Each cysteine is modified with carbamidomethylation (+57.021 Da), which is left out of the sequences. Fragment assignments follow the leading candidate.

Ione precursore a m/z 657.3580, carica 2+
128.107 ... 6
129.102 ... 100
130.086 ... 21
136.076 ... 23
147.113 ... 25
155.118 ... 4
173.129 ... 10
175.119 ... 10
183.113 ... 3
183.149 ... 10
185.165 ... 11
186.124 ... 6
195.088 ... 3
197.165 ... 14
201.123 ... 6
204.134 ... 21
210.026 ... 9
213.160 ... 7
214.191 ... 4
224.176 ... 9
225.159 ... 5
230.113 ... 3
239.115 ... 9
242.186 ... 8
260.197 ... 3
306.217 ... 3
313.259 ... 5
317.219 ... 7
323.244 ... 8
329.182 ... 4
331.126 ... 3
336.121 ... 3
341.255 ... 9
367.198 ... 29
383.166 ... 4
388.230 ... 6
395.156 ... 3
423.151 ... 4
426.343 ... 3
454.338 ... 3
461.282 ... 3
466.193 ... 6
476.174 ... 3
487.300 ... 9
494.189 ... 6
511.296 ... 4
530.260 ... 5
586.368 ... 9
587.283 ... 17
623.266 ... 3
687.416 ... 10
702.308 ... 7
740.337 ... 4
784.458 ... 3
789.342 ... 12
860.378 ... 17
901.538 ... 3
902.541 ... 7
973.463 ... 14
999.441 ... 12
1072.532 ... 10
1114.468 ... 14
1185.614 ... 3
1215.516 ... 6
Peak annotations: y1-H2O 129.10 | y3 367.20 | y1 147.11 | imm Y 136.08 | y2 204.13 | y1-NH3 130.09 | y8 860.38 | y5 587.28 | y9 973.46 | y7 789.34 | int LV-CO 185.17 | y10 1072.53 | b3 341.26 | b2-H2O 224.18 | b2 242.19 | b3-H2O 323.24 | int LV 213.16 | y6 702.31 | y2-H2O 186.12 | b2-NH3 225.16 | a3 313.26 | y4 530.26 | int SDGY 423.15 | a2 214.19 | y11 1185.61 | b8 784.46 | b4 454.34 | a4 426.34 | int ASDG 331.13 | int DGY 336.12
Top candidate: KLVIASDGYYGK (99%)
PTMs: none | Mass error: -1.0 ppm | Share of listed intensity explained: 65% | Protein's organism: Treponema denticola | Precursor neutral mass: 1312.701 Da

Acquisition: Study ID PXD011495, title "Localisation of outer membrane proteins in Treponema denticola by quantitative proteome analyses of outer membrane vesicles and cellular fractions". This one is from Treponema denticola ATCC 35405. Protease used: trypsin. Source instrument: Q Exactive.